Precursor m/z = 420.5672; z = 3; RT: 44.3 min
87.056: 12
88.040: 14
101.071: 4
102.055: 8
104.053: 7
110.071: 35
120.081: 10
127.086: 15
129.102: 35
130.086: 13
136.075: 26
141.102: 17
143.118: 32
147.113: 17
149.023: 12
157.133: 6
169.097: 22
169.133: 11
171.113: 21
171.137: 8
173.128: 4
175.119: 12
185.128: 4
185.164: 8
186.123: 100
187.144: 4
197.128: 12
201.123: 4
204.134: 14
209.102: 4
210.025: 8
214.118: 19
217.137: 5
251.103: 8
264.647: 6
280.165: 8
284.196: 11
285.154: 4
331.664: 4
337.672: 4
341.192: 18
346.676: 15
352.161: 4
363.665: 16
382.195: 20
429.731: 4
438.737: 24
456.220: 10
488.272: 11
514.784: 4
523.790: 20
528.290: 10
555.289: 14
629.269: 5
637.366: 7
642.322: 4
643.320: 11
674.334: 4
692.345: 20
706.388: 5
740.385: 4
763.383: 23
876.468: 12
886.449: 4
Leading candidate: NVAVIAHVDHGK
How sure: 0.99
Also possible: nothing close
Modified residues: none
Calculated mass: 1258.6782 Da
Precursor error: +1.2 ppm
Backbone bonds with an ion: 10 of 11
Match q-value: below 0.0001
Marked peaks:
- 186.123: a2+
- 129.102: y1-H2O+
- 110.071: immonium H
- 143.118: int VA-CO
- 438.737: y8++
- 763.383: y7+
- 171.113: int VA
- 523.790: y10++
- 692.345: y6+
- 382.195: y7++
- 214.118: b2+
- 341.192: y3+
- 147.113: y1+
- 346.676: y6++
- 555.289: y5+
- 88.040: immonium D
- 204.134: y2+
- 130.086: y1-NH3+
- 87.056: a1+
- 876.468: y8+
- 488.272: y9++
- 284.196: int AVI
- 456.220: y4+
- 157.133: int IA-CO
- 352.161: int HVD
- 337.672: y6-H2O++
- 514.784: y10-H2O++
- 429.731: y8-H2O++
- 209.102: int AH
- 674.334: y6-H2O+
- 185.128: int IA
- 285.154: b3+

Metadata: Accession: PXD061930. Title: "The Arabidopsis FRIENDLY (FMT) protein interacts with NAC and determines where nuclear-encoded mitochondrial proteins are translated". Source organism: Arabidopsis thaliana. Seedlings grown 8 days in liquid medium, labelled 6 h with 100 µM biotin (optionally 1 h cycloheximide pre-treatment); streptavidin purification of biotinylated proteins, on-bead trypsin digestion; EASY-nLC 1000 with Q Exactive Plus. Experimental condition: material: seedlings; time: 8 days growth, 6 h biotin labelling; medium: liquid medium; extract: streptavidin-purified biotinylated proteins, on-bead trypsin digest. Cleavage enzyme: trypsin. The measurements were made on Q Exactive Plus.